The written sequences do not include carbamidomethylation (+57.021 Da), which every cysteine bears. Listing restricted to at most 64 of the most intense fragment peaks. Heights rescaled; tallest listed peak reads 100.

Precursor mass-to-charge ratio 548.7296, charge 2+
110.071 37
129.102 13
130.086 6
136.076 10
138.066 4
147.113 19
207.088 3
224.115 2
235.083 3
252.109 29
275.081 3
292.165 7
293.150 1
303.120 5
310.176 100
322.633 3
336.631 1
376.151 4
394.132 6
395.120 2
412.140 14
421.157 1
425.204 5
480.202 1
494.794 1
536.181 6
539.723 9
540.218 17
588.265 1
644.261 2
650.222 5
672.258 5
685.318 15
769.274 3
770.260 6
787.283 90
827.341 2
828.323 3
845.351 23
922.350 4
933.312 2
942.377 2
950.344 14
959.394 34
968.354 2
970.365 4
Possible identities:
- HNCPYDYK (confident)
Mods: only the fixed ones
Chemical formula: C48H65N13O15S
Mass error: +0.2 ppm
Intensity explained: 94%
Measured neutral mass: 1095.445 Da
Peak assignments: 147.113 y1+ | 310.176 y2+ | 425.204 y3+ | 588.265 y4+ | 685.318 y5+ | 845.351 y6+ | 959.394 y7+ | 480.202 y7++ | 252.109 b2+ | 412.140 b3+ | 672.258 b5+ | 336.631 b5++ | 787.283 b6+ | 950.344 b7+ | 129.102 y1-H2O+ | 130.086 y1-NH3+ | 292.165 y2-H2O+ | 293.150 y2-NH3+ | 827.341 y6-H2O+ | 828.323 y6-NH3+ | 235.083 b2-NH3+ | 394.132 b3-H2O+ | 769.274 b6-H2O+ | 770.260 b6-NH3+ | 933.312 b7-NH3+ | 224.115 a2+ | 644.261 a5+ | 922.350 a7+ | 539.723 precursor-H2O++ | 540.218 precursor-NH3++ | 275.081 internal NC | 376.151 internal PYD | 421.157 internal CPY | 536.181 internal CPYD | 110.071 imm. H | 136.076 imm. Y

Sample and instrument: Recorded for this sample: run type: standard. Precursors were fragmented using HCD. Source: synthetic peptides.